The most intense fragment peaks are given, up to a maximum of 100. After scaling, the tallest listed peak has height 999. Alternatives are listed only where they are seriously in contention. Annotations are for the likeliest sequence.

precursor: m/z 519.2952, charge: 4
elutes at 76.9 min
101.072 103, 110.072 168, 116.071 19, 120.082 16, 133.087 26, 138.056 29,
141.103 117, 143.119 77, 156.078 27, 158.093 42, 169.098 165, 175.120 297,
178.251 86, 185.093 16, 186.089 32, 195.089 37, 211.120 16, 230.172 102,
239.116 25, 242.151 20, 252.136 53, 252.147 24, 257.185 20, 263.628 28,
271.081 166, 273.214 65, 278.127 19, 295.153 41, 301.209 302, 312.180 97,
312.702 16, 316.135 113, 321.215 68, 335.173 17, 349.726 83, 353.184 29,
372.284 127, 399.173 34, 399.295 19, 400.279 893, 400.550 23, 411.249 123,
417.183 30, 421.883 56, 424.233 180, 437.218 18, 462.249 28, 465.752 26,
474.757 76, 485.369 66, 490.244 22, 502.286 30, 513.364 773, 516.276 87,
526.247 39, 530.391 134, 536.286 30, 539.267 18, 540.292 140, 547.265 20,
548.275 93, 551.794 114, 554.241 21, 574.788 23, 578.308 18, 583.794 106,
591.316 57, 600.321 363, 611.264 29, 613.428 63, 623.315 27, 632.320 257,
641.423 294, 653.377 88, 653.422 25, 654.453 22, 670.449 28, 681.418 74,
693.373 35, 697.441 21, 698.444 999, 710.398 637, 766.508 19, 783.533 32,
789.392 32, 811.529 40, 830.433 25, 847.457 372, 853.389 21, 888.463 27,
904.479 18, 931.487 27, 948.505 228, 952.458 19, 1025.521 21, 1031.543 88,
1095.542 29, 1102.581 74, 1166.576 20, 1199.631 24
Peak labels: 175.120 -> y1, 312.180 -> y2, 411.249 -> y3, 540.292 -> y4, 653.377 -> y5, 710.398 -> y6, 847.457 -> y7, 424.233 -> y7^2, 948.505 -> y8, 474.757 -> y8^2, 1095.542 -> y9, 548.275 -> y9^2, 1166.576 -> y10, 583.794 -> y10^2, 632.320 -> y11^2, 421.883 -> y11^3, 301.209 -> b1, 400.279 -> b2, 513.364 -> b3, 641.423 -> b4, 698.444 -> b5, 811.529 -> b6, 158.093 -> y1-NH3, 295.153 -> y2-NH3, 693.373 -> y6-NH3, 830.433 -> y7-NH3, 931.487 -> y8-NH3, 465.752 -> y8-H2O^2, 1031.543 -> y9-CH4SO, 516.276 -> y9-CH4SO^2, 539.267 -> y9-H2O^2, 1102.581 -> y10-CH4SO, 551.794 -> y10-CH4SO^2, 574.788 -> y10-H2O^2, 1199.631 -> y11-CH4SO, 600.321 -> y11-CH4SO^2, 623.315 -> y11-H2O^2, 681.418 -> b5-NH3, 273.214 -> a1, 372.284 -> a2, 485.369 -> a3, 613.428 -> a4, 670.449 -> a5, 783.533 -> a6, 141.103 -> internal PA-CO, 169.098 -> internal PA, 186.089 -> internal QG, 195.089 -> internal HG, 211.120 -> internal TH-CO, 239.116 -> internal TH, 242.151 -> internal LQ, 316.135 -> internal PAM(ox), 417.183 -> internal PAM(ox)T, 437.218 -> internal HGIE, 554.241 -> internal PAM(ox)TH, 611.264 -> internal PAM(ox)THG, 101.072 -> Q immonium, 110.072 -> H immonium, 230.172 -> intact tag
Candidate: (tmt)-AVLQGLPAM(ox)THGIEVHR - 0.99
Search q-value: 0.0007; Protein match: Molybdopterin oxidoreductase (Dhaf_4690, B8FXT6); Position in protein: 485-501; Taxon: Desulfitobacterium hafniense

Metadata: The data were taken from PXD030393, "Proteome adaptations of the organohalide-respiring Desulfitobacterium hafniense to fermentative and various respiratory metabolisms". Source species: Desulfitobacterium hafniense DCB-2. The sample: strain: DCB-2; material: cells; extract: OFF-Gel peptide fraction; fraction: 10. The peptides result from digestion with trypsin. Spectra were recorded on Orbitrap Fusion Lumos using HCD fragmentation.